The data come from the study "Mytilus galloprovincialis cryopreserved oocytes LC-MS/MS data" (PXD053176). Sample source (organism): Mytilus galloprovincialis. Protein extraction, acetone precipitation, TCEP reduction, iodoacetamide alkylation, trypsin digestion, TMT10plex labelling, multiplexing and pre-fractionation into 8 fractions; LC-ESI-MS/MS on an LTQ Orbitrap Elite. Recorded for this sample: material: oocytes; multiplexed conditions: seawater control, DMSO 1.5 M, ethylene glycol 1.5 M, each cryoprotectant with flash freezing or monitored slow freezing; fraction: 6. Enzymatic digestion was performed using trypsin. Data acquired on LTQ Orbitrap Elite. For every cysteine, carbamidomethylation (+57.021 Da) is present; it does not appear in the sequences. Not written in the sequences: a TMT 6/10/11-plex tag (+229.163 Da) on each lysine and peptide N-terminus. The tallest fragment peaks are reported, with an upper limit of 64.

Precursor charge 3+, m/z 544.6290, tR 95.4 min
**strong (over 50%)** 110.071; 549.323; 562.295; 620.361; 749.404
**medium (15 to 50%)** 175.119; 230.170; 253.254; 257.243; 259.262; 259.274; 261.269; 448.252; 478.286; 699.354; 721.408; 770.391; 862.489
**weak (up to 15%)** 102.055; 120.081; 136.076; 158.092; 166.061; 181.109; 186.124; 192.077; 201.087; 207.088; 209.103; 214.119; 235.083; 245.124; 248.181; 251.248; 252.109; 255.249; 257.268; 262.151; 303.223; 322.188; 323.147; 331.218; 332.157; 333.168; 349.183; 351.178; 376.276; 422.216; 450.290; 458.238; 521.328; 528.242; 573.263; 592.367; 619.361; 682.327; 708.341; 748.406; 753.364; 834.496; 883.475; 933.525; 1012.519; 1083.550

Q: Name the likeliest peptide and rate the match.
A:
  TFAAEIAHNVSSR - confident

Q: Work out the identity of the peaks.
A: 102.055: E immonium, 110.071: H immonium, 120.081: F immonium, 158.092: y1-17, 175.119: y1, 181.109: internal AH-28, 186.124: internal NV-28, 201.087: internal AE, 209.103: internal AH, 214.119: internal NV, 230.170: whole tag, 245.124: y2-17, 252.109: internal HN, 262.151: y2, 303.223: a1, 322.188: internal IAH, 323.147: internal AHN, 331.218: b1, 332.157: y3-17, 349.183: y3, 351.178: internal HNV, 422.216: internal AHNV, 448.252: y4, 450.290: a2, 478.286: b2, 521.328: a3, 549.323: b3, 562.295: y5, 592.367: a4, 620.361: b4, 682.327: y6-17, 699.354: y6, 721.408: a5, 749.404: b5, 753.364: y7-17, 770.391: y7, 834.496: a6, 862.489: b6, 883.475: y8, 933.525: b7, 1012.519: y9, 1083.550: y10